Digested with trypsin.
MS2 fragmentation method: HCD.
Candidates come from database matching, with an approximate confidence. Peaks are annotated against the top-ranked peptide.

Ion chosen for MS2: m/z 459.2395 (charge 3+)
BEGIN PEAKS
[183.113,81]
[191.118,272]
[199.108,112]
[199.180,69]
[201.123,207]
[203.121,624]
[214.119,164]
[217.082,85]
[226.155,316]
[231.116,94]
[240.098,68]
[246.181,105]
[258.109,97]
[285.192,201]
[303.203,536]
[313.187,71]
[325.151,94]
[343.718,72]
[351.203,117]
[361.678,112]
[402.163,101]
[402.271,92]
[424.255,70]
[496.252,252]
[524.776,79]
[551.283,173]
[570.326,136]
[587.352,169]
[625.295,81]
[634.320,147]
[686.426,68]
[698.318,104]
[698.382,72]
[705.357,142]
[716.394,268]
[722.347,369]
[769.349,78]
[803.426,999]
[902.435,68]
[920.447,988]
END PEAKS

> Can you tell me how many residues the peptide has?
It has 12 residues.

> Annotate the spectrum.
203.12: a2
231.12: b2
361.68: y6^2
424.26: internal PKPT
496.25: y4
524.78: y9^2
625.30: y5
722.35: y6
902.44: y8-18
920.45: y8

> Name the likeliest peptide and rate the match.
* VMPKPTPESSFR (99%)

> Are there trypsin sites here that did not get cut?
Missed cleavages: none.